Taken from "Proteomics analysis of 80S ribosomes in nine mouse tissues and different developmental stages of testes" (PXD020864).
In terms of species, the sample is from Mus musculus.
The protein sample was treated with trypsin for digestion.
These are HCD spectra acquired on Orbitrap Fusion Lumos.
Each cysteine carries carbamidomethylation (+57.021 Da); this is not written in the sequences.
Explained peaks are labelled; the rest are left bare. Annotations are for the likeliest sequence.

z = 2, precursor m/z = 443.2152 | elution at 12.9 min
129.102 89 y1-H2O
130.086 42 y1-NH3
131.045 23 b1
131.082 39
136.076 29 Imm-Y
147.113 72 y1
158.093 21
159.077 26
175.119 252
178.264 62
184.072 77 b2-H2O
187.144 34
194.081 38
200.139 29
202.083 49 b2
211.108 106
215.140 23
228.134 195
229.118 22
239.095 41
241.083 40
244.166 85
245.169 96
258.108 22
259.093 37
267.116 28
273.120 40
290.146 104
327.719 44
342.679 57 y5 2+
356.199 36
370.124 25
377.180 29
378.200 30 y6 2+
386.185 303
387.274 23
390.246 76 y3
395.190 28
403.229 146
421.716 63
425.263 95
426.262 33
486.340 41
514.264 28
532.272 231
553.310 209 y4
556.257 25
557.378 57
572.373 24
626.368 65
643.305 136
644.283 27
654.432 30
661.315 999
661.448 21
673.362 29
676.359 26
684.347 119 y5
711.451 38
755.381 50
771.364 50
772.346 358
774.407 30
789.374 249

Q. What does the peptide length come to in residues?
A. Peptide length = 7 residues.

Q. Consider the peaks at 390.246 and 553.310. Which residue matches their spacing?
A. Between the peaks lies a gap of 163.064, matching tyrosine (Y), for which the residue mass is 163.063.

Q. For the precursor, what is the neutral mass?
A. Taking the proton mass 1.00728 off the m/z and then multiplying by 2 gives 884.416 Da.

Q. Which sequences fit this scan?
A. (+43.01)-SAMYSRK
Chance of being right: 85%

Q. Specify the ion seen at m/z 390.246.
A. You are looking at y3 at m/z 390.246, which corresponds to the last 3 residues (SRK), charge 1+.

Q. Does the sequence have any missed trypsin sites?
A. 1 left uncut: after R6.